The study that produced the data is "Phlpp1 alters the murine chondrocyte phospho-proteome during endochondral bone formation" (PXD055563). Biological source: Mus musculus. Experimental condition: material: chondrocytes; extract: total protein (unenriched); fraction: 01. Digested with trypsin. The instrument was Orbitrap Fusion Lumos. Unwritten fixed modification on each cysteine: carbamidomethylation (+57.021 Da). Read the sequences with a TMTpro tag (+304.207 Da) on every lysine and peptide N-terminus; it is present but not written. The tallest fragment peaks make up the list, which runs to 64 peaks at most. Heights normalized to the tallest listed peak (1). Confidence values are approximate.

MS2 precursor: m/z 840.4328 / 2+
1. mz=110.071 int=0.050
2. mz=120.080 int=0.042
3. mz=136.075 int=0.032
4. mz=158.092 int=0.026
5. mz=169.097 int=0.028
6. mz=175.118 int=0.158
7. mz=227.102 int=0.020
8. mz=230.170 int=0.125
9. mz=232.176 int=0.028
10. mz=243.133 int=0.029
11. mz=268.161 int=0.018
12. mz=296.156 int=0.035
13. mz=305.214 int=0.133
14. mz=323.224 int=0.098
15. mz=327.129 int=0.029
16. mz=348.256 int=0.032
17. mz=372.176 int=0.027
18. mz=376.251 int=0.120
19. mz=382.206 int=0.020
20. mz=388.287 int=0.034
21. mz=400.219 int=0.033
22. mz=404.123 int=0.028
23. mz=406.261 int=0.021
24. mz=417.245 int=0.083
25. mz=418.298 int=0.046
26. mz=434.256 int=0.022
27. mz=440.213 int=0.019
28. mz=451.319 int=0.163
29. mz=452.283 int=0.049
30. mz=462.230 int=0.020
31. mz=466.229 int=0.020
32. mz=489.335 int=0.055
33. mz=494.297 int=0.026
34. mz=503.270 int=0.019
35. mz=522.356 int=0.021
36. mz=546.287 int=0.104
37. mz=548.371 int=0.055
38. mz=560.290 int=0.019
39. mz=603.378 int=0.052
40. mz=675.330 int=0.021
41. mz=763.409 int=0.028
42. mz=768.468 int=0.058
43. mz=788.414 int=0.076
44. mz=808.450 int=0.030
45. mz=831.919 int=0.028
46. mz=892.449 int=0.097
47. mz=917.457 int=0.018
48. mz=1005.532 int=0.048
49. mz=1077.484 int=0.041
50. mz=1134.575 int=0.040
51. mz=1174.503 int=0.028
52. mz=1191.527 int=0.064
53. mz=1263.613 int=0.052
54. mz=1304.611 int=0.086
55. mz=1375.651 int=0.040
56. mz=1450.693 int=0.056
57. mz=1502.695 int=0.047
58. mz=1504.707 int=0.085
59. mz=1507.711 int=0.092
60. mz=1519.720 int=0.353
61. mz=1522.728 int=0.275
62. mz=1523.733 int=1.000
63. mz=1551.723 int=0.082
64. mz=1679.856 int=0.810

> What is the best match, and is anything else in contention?
ALNCEIEELER, probability 99%

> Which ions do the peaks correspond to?
- parent, 1679.856
- y1, 175.118
- tag ion, 305.214
- b1, 376.251
- y4, 546.287
- b5, 892.449
- y10, 1304.611
- y3, 417.245
- y6, 788.414
- y9, 1191.527
- b2, 489.335
- b8, 1263.613
- b3, 603.378
- b6, 1005.532
- y8, 1077.484
- b7, 1134.575
- y3-NH3, 400.219
- a1, 348.256
- y9-NH3, 1174.503
- internal NCE, 404.123
- parent-NH3 2+, 831.919
- b4, 763.409
- internal EIE, 372.176
- y1-NH3, 158.092
- y5, 675.330
- y7, 917.457

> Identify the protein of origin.
Structural maintenance of chromosomes protein 2 (Smc2, Q8CG48), residues 276 to 286.

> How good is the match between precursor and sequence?
From the calculated m/z, 840.4333, an error of -0.6 ppm follows.

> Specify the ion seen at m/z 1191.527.
The peak at m/z 1191.527 is y9: the last 9 residues (NCEIEELER), charge 1+.

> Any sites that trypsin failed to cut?
No missed cleavages.